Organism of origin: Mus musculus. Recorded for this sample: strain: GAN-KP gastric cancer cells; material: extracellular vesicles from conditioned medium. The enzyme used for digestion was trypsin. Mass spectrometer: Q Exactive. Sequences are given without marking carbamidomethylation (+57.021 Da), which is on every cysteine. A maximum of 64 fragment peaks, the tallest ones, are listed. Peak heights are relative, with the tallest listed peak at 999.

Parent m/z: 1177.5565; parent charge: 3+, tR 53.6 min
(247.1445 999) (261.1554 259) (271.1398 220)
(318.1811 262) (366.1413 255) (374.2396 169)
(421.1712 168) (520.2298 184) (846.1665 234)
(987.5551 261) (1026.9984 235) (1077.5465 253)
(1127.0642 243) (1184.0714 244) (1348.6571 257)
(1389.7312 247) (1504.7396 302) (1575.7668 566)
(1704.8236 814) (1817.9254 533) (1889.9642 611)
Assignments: 261.1554 -> y2, 374.2396 -> y3, 987.5551 -> y8, 1389.7312 -> y12, 1504.7396 -> y13, 1575.7668 -> y14, 1704.8236 -> y15, 1817.9254 -> y16, 1184.0714 -> y21++, 1348.6571 -> y25++, 247.1445 -> b2, 318.1811 -> b3, 520.2298 -> b5, 421.1712 -> FASD internal
Peptide call: VFASDADEGSNADVTYAIEADSESVKENLEINK
Reliability: fairly confident
Could also be: nothing close
Mods: none
Elemental formula: C149H232N38O61
From protein: FAT atypical cadherin 1 (Fat1, A0A1L1SQU7)
Organism: Mus musculus
Observed mass: 3529.648 Da
Order taken from the database: V1-F2, S4-D5, A6-E8, G9-A12, D13-A17, S22-V25, K26-E30, N32-K33